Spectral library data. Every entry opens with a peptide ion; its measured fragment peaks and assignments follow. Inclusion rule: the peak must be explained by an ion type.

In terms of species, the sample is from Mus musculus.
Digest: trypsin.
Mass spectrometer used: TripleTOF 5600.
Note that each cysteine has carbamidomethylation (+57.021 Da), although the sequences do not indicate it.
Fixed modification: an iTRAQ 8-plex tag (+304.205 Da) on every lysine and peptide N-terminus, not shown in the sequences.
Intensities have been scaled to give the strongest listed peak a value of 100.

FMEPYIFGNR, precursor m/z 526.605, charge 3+
```text
104.05	10% [imm. M]
136.08	19% [imm. Y]
158.09	26% [y1-NH3]
175.12	63% [y1]
272.14	15% [y2-NH3]
305.21	25% [cleaved tag]
346.19	20% [y3]
424.28	15% [a1]
452.28	100% [b1]
476.23	14% [y4-NH3]
493.25	55% [y4]
555.32	12% [a2]
583.32	33% [b2]
606.34	52% [y5]
712.36	35% [b3]
769.41	23% [y6]
866.44	31% [y7]
```
P(correct): 0.99